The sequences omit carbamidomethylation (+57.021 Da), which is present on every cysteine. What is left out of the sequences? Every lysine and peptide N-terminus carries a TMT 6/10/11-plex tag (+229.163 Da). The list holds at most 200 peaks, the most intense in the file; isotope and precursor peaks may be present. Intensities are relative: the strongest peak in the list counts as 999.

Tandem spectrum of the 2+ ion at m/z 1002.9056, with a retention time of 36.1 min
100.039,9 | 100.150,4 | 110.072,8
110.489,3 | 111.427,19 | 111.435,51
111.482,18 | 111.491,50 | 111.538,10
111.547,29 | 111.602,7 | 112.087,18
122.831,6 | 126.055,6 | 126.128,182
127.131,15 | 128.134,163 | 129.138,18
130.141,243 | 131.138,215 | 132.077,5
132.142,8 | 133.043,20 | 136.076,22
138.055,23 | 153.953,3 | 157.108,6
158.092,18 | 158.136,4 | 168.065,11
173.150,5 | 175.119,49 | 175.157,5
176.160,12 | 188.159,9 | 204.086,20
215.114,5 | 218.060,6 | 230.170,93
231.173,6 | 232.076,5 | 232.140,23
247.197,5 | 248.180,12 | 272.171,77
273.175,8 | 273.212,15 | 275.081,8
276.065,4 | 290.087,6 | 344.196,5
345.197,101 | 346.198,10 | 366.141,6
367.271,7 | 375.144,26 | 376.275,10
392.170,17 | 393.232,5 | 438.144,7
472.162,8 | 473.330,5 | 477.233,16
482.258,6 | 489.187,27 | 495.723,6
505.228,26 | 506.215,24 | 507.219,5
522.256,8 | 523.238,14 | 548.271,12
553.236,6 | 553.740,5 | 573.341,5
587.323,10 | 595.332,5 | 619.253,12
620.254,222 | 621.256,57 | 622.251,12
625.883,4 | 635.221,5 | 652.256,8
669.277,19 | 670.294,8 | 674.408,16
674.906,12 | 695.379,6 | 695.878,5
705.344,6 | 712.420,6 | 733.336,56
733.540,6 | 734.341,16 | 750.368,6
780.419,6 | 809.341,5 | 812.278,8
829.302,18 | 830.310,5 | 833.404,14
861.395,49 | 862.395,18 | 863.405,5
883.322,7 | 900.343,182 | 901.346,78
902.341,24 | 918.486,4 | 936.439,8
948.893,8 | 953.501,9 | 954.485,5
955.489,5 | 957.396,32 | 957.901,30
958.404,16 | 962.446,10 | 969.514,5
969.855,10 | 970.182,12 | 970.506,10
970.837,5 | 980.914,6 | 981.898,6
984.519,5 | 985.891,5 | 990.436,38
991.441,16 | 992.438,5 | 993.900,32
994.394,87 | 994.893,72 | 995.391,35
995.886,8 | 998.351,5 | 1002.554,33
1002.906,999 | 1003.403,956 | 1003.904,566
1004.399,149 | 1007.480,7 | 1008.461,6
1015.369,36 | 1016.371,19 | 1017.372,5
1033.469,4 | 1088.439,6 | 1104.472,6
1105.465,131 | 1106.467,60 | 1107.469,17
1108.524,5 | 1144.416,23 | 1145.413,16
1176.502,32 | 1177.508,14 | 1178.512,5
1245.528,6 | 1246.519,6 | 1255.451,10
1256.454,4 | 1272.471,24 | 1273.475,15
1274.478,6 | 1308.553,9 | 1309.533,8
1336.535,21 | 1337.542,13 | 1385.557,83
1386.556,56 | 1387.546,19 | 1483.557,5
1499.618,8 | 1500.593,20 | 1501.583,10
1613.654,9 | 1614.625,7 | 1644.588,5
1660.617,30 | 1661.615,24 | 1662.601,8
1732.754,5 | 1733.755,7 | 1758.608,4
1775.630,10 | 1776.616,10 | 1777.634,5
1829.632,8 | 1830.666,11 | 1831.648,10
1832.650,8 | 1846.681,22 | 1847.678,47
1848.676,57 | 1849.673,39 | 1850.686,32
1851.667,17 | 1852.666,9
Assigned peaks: y1 at 175.119 | y2 at 232.140 | y3 at 392.170 | y4 at 506.215 | y5 at 669.277 | y6 at 829.302 | y7 at 900.343 | y8 at 1015.369 | y9 at 1144.416 | y10 at 1272.471 | y11 at 1385.557 | y12 at 1500.593 | y13 at 1660.617 | b1 at 345.197 | b2 at 505.228 | b3 at 620.254 | b4 at 733.336 | b5 at 861.395 | b6 at 990.436 | b7 at 1105.465 | b8 at 1176.502 | b9 at 1336.535 | y1-18 at 157.108 | y1-17 at 158.092 | y2-17 at 215.114 | y3-17 at 375.144 | y4-17 at 489.187 | y5-17 at 652.256 | y6-17 at 812.278 | y7-17 at 883.322 | y8-17 at 998.351 | y10-17 at 1255.451 | y12-17 at 1483.557 | b7-17 at 1088.439 | a2 at 477.233 | a4 at 705.344 | a5 at 833.404 | a6 at 962.446 | precursor-18^2 at 993.900 | precursor-17^2 at 994.394 | precursor^2 at 1002.906 | CG internal at 218.060 | AC internal at 232.076 | NC internal at 275.081 | CD internal at 276.065 | CYN internal at 438.144 | R-17 immonium at 112.087 | C(cam) immonium at 133.043 | Y immonium at 136.076 | tag ion at 230.170 | reporter ion at 126.128 | reporter ion at 127.131 | reporter ion at 128.134 | reporter ion at 129.138 | reporter ion at 130.141 | reporter ion at 131.138 | reporter ion isotope at 132.142 | tag ion isotope at 231.173 | b1 isotope at 346.198 | y4 isotope at 507.219 | b3 isotope at 621.256 | b4 isotope at 734.341 | y6 isotope at 830.310 | b5 isotope at 862.395 | b5 2nd isotope at 863.405 | y7 isotope at 901.346 | b6 isotope at 991.441 | b6 2nd isotope at 992.438 | precursor-17^2 isotope at 994.893 | precursor-17^2 2nd isotope at 995.391 | precursor-17^2 3rd isotope at 995.886 | precursor^2 isotope at 1003.403 | precursor^2 2nd isotope at 1003.904 | precursor^2 3rd isotope at 1004.399 | y8 isotope at 1016.371 | y8 2nd isotope at 1017.372 | b7 isotope at 1106.467 | b7 2nd isotope at 1107.469 | y9 isotope at 1145.413 | b8 isotope at 1177.508 | b8 2nd isotope at 1178.512 | y10-17 isotope at 1256.454 | y10 isotope at 1273.475 | y10 2nd isotope at 1274.478 | b9 isotope at 1337.542 | y11 isotope at 1386.556 | y13 isotope at 1661.615
Matches:
  DCDLQEDACYNCGR [99%]
Modifications: only the fixed ones
Calculated monoisotopic mass: 2003.7975 Da
Backbone bonds with an ion: 13 of 13
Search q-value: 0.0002
Neutral mass: 2003.797 Da
Order not shown by the fragments: none

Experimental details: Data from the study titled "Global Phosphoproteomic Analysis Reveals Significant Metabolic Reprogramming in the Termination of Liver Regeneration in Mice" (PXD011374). The specimen is from Mus musculus. Conditions of this sample: material: liver; extract: phosphopeptides (IMAC enrichment). Digestion protease: trypsin. These are HCD spectra acquired on Q Exactive Plus.